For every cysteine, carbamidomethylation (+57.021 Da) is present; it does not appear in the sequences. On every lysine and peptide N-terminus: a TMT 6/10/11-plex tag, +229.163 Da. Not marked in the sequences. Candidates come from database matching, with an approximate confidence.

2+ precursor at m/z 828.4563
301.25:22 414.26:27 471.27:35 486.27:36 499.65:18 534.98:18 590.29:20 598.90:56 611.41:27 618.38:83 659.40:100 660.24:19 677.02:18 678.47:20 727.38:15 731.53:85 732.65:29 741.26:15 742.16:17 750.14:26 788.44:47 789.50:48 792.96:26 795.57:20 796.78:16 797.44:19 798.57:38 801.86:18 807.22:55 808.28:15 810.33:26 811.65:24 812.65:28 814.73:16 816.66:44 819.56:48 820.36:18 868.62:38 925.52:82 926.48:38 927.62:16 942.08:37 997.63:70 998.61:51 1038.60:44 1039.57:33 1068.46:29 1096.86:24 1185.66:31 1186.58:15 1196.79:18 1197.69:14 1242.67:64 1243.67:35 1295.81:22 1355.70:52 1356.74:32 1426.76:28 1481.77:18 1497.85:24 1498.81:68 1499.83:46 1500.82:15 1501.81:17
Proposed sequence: ALGFIHEAQVGER - very high
PTMs: only the fixed ones; Chemical formula: C71[13C]4H119N20[15N]O21; Calculated monoisotopic mass: 1654.8994 Da; Intensity explained: 59%; Backbone bonds with an ion: 12 of 12; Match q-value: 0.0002; Protein's organism: Homo sapiens; Order not shown by the fragments: none
Labelled peaks: 301.25 [b1] | 414.26 [b2] | 471.27 [b3] | 534.98 [b8^2] | 598.90 [b9^2] | 618.38 [b4] | 659.40 [y6] | 660.24 [y6 M+1] | 677.02 [b11^2] | 678.47 [y12^2] | 731.53 [b5] | 732.65 [b5 M+1] | 788.44 [y7] | 819.56 [prec-H2O^2] | 868.62 [b6] | 925.52 [y8] | 926.48 [y8 M+1] | 997.63 [b7] | 998.61 [b7 M+1] | 1038.60 [y9] | 1039.57 [y9 M+1] | 1185.66 [y10] | 1186.58 [y10 M+1] | 1196.79 [b9] | 1197.69 [b9 M+1] | 1242.67 [y11] | 1243.67 [y11 M+1] | 1295.81 [b10] | 1355.70 [y12] | 1356.74 [y12 M+1] | 1481.77 [b12]

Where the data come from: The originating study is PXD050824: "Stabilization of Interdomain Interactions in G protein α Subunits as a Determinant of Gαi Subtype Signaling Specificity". Origin (species): Homo sapiens. For digestion, trypsin was used. Spectra were acquired by CID fragmentation; the instrument was Orbitrap Fusion. Low-resolution MS/MS; allow 0.5 m/z on fragment masses.